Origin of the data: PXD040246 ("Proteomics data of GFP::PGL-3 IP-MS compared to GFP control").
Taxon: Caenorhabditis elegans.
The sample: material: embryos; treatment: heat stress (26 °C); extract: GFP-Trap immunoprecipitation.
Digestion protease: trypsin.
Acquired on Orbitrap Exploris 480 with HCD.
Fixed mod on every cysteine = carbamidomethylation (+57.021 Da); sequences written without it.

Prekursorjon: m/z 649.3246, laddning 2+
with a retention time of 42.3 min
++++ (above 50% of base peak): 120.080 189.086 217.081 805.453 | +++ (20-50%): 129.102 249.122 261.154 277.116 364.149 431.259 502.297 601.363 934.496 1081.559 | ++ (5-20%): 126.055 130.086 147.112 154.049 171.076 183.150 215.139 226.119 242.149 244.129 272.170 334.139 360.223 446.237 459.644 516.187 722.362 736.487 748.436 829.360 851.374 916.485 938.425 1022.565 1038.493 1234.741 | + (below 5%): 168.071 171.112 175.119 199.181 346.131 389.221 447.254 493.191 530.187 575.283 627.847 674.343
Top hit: SEFEGFVAAVNK
Posterior probability: 99%
Modified residues: none | Monoisotopic mass: 1296.6350 Da | Explained intensity: 81% | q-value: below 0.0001 | Observed mass: 1296.635 Da | Order not shown by the fragments: S1-E2
Fragment ions:
| m/z | ion |
|---|---|
| 147.112 | y1 +K |
| 261.154 | y2 +N |
| 360.223 | y3 +V |
| 431.259 | y4 +A |
| 502.297 | y5 +A |
| 601.363 | y6 +V |
| 748.436 | y7 +F |
| 805.453 | y8 +G |
| 934.496 | y9 +E |
| 1081.559 | y10 +F |
| 217.081 | b2 +SE |
| 364.149 | b3 +F |
| 493.191 | b4 +E |
| 938.425 | b9 |
| 129.102 | y1-H2O |
| 130.086 | y1-NH3 |
| 244.129 | y2-NH3 |
| 916.485 | y9-H2O |
| 189.086 | a2 |
| 171.112 | int(VA) |
| 242.149 | int(VAA) |
| 249.122 | int(EF-CO) |
| 277.116 | int(EF) |
| 334.139 | int(FEG) |
| 120.080 | F immonium |